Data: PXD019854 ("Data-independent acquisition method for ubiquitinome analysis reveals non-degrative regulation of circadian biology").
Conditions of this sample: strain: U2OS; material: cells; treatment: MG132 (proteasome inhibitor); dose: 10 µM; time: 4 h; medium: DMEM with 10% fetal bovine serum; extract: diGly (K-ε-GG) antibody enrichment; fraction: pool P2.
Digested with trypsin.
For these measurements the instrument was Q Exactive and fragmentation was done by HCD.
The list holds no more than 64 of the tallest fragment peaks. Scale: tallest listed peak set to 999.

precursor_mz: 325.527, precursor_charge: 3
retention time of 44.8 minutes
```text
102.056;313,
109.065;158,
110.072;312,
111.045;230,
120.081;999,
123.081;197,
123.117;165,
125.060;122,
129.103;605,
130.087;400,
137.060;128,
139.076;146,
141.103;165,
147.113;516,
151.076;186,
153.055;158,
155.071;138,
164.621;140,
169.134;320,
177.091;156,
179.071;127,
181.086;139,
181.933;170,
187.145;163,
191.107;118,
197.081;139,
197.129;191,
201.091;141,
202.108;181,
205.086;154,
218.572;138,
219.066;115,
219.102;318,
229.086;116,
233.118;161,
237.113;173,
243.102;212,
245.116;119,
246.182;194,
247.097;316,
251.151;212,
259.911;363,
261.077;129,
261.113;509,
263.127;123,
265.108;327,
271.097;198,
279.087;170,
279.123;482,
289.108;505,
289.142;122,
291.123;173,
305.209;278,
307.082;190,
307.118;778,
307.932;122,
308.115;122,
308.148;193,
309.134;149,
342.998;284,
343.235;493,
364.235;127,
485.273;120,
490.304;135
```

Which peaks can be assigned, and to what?
ion	m/z
y_1+ +K	147.113
y_2+ +V	246.182
y_3+ +P	343.235
y_4+ +F	490.304
b_3+ +K[+114.0429]LE	485.273
y_1-H2O+	129.103
y_1-NH3+	130.087
Imm-E	102.056
Imm-F	120.081

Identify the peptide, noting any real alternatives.
- K[+114.0429]LEFPVK (prob. 95%)